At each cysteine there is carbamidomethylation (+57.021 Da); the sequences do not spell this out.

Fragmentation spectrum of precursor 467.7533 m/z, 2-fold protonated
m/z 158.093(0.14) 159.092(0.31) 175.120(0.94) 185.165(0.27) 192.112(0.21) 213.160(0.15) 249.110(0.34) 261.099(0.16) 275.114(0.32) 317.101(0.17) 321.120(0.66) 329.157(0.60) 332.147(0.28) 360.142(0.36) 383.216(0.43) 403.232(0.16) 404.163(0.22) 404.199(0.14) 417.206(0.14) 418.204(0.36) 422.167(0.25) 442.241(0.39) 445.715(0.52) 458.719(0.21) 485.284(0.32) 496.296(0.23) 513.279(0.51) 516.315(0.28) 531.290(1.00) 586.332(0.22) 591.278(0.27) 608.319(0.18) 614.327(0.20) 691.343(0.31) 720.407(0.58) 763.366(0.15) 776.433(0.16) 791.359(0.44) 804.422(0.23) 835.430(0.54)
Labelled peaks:
175.120: y1 +R
403.232: y3 +LD
516.315: y4 +L
720.407: y6 +GF
835.430: y7 +D
158.093: y1-NH3
Assignment: VDGFLLDR
Match probability: 99%
Monoisotopic mass: 933.4920 Da
Backbone bonds with an ion: 5 of 7
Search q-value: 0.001
Protein: Amine oxidase domain-containing protein (CHLRE_12g560900v5, A0A2K3D5G7)
Protein positions: 94-101
Species: Chlamydomonas reinhardtii

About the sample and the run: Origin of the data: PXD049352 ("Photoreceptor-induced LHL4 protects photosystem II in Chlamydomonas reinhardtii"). Source species: Chlamydomonas reinhardtii. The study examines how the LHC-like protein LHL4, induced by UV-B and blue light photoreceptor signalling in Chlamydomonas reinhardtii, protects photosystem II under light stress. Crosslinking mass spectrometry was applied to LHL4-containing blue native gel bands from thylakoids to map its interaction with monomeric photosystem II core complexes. The peptides result from digestion with trypsin. Acquired on Orbitrap Exploris 480.